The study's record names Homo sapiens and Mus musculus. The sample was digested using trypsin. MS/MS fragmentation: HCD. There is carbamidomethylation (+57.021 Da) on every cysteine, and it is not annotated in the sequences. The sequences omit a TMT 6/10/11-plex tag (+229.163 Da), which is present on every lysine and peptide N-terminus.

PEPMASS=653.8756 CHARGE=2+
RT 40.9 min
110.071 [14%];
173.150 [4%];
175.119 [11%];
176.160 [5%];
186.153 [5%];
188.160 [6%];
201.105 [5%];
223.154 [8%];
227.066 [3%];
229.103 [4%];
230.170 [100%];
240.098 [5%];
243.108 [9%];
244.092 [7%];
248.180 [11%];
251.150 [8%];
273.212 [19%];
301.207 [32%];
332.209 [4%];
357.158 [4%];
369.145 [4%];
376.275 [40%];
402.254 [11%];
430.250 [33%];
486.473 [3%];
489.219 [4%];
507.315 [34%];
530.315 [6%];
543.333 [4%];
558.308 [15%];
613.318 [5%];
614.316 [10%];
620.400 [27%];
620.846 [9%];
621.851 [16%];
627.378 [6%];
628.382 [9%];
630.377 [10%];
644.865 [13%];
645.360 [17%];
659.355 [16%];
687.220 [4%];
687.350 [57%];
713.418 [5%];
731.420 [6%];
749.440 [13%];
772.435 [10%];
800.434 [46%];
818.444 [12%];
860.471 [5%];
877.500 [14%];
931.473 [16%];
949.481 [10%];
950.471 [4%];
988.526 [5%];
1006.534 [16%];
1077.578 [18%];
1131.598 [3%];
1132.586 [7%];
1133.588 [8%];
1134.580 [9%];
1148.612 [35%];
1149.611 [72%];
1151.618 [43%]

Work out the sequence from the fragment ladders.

The precursor at m/z 653.8756 with charge 2+ has a neutral mass of 1305.737 Da.

y series, C-terminal residue first, counted from water plus a proton (19.018):
y1 376.275: +357.257 = K(+229.16)
y2 507.315: +131.040 = M
y3 620.400: +113.085 = L/I
y4 749.440: +129.040 = E
y5 877.500: +128.060 = Q
y6 1006.534: +129.034 = E
The last y ion falls 300.21 short of MH+, which corresponds to A with the terminal +229.16

Starting from a proton (1.007), the b series reads from the N-terminus:
b1 301.207: +300.200 = A with the terminal +229.16
b2 430.250: +129.043 = E
b3 558.308: +128.058 = Q
b4 687.350: +129.042 = E
b5 800.434: +113.084 = L/I
b6 931.473: +131.039 = M
Going from the last b ion to the whole peptide (MH+ minus water): 357.26 = K(+229.16)

For the matched peptide, AEQEIMK, the calculated mass is 1305.737 Da. The steps do not tell L from I, so the letters chosen there are not shown by the ladders.

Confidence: 99%
Assignments: {"tag ion": 230.170, "a1+": 273.212, "b1+": 301.207, "y1+": 376.275, "a2+": 402.254, "b2+": 430.250, "y2+": 507.315, "a3+": 530.315, "b3+": 558.308, "y3+": 620.400, "p-H2O++": 644.865, "p-NH3++": 645.360, "a4+": 659.355, "b4+": 687.350, "y4+": 749.440, "a5+": 772.435, "b5+": 800.434, "y5-NH3+": 860.471, "y5+": 877.500, "b6+": 931.473, "y6-H2O+": 988.526, "y6+": 1006.534}